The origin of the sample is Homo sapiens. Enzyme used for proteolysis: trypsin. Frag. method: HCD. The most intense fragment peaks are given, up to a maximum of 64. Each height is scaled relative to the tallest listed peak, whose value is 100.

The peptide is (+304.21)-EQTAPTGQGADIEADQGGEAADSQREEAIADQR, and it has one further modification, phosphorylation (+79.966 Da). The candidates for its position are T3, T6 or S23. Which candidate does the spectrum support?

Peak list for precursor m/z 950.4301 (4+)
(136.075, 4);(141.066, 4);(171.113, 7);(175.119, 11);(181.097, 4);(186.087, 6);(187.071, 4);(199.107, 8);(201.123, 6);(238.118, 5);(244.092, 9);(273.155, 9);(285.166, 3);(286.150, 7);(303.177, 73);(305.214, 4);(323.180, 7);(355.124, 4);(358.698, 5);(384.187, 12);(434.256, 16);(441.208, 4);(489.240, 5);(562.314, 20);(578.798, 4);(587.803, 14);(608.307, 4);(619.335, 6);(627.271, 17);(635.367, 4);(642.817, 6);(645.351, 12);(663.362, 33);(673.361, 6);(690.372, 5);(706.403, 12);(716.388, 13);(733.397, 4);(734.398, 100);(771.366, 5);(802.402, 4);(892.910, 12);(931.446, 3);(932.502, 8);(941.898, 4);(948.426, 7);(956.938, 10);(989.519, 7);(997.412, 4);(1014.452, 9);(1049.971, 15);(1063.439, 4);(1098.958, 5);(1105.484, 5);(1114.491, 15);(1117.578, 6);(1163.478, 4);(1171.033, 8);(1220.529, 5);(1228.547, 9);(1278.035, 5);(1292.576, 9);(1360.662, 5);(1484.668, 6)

There is a fit between b6 at 932.502, b7 at 989.519 and b8 at 1117.578 and S23, and none between b6 at 932.502, b7 at 989.519 and b8 at 1117.578 and T6. b3 at 663.362, b4 at 734.398 and b6 at 932.502: consistent with S23, not with T3. Position of the modification: S23. Written out: (+304.21)-EQTAPTGQGADIEADQGGEAADS(+79.97)QREEAIADQR.

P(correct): 0.99
Marked peaks: [(171.11, "internal PT-CO"), (175.12, "y1"), (181.10, "internal PT-H2O"), (186.09, "internal GQ"), (187.07, "internal AD"), (199.11, "internal PT"), (244.09, "internal DQ"), (285.17, "y2-H2O"), (286.15, "y2-NH3"), (303.18, "y2"), (305.21, "tag ion"), (384.19, "internal PTGQ"), (434.26, "b1"), (441.21, "internal PTGQG"), (489.24, "y4"), (562.31, "b2"), (608.31, "y10^2"), (635.37, "a3"), (642.82, "y11-H3PO4^2"), (645.35, "b3-H2O"), (663.36, "b3"), (673.36, "y6"), (706.40, "a4"), (716.39, "b4-H2O"), (734.40, "b4"), (771.37, "y14-H3PO4^2"), (802.40, "y7"), (892.91, "y17-H3PO4^2"), (931.45, "y8"), (932.50, "b6"), (941.90, "y17^2"), (956.94, "y18-H3PO4^2"), (989.52, "b7"), (997.41, "y18-NH3^2"), (1014.45, "y19-H3PO4^2"), (1049.97, "y20-H3PO4^2"), (1063.44, "y19^2"), (1098.96, "y20^2"), (1114.49, "y21-H3PO4^2"), (1117.58, "b8"), (1163.48, "y21^2"), (1171.03, "y22-H3PO4^2"), (1228.55, "y23-H3PO4^2"), (1292.58, "y25-H3PO4^2"), (1360.66, "b11")]